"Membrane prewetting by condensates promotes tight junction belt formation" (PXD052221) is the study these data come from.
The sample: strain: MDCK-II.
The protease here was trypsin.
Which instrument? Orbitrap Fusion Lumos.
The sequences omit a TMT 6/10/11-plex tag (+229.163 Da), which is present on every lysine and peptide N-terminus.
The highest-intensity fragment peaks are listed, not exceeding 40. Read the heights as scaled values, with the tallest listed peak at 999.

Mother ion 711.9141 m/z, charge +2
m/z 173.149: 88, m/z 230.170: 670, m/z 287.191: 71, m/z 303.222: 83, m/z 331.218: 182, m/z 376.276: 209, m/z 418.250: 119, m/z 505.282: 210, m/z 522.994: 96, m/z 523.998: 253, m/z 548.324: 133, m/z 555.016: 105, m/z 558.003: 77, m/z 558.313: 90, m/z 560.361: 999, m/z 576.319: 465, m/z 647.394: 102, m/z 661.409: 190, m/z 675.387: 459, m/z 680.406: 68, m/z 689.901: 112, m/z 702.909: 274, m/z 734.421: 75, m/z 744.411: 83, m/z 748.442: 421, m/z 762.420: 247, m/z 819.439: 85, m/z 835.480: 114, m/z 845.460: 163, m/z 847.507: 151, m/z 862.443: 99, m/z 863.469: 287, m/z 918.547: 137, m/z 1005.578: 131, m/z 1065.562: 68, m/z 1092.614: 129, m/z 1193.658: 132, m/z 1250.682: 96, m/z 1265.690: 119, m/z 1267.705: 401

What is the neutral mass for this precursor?
Applying (m/z − 1.00728) × 2 yields 1421.814 Da.

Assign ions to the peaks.
230.17 = whole tag | 303.22 = a1 | 331.22 = b1 | 376.28 = y1 | 418.25 = b2 | 505.28 = b3 | 548.32 = a4 | 558.31 = b4-H2O | 560.36 = y3 | 576.32 = b4 | 647.39 = a5 | 661.41 = y4 | 675.39 = b5 | 702.91 = prec-H2O^2 | 734.42 = a6 | 744.41 = b6-H2O | 748.44 = y5 | 762.42 = b6 | 845.46 = b7-H2O | 847.51 = y6 | 863.47 = b7 | 918.55 = y7 | 1005.58 = y8 | 1092.61 = y9

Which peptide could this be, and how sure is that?
TSSAVSTPSK [very high, 99%]

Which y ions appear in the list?
y1, y3, y4, y5, y6, y7, y8 and y9.

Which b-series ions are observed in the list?
b1, b2, b3, b4, b5, b6 and b7.

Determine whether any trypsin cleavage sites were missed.
No, none.